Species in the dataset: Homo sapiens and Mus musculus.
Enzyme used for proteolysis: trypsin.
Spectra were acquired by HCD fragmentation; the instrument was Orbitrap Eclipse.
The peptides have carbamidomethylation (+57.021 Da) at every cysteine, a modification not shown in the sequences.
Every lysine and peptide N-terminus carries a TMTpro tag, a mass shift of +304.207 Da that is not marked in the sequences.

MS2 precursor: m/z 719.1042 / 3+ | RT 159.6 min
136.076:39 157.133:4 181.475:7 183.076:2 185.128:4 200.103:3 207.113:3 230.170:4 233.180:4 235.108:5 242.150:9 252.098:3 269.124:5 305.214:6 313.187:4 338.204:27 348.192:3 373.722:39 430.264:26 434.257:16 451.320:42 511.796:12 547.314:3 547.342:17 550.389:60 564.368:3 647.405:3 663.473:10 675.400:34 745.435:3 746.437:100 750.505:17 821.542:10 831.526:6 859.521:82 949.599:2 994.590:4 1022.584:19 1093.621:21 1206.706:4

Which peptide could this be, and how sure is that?
1) ELQALYALQASIVK (0.99)

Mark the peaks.
451.320: y1 | 550.389: y2 | 663.473: y3 | 750.505: y4 | 821.542: y5 | 949.599: y6 | 434.257: b1 | 547.342: b2 | 675.400: b3 | 746.437: b4 | 859.521: b5 | 1022.584: b6 | 1093.621: b7 | 1206.706: b8 | 647.405: a3 | 831.526: a5 | 994.590: a6 | 157.133: internal-AL-28 | 185.128: internal-AL | 200.103: internal-QA | 207.113: internal-YA-28 | 235.108: internal-YA | 242.150: internal-LQ | 313.187: internal-LQA | 348.192: internal-ALY | 136.076: imm(Y) | 305.214: tag ion

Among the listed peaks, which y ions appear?
y1, y2, y3, y4, y5 and y6.

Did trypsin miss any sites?
None were missed.

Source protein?
Eukaryotic translation initiation factor 4 gamma 3 (EIF4G3, O43432, Homo sapiens), residues 1507 to 1520 (shared; other genes: 1).

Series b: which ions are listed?
b1, b2, b3, b4, b5, b6, b7 and b8.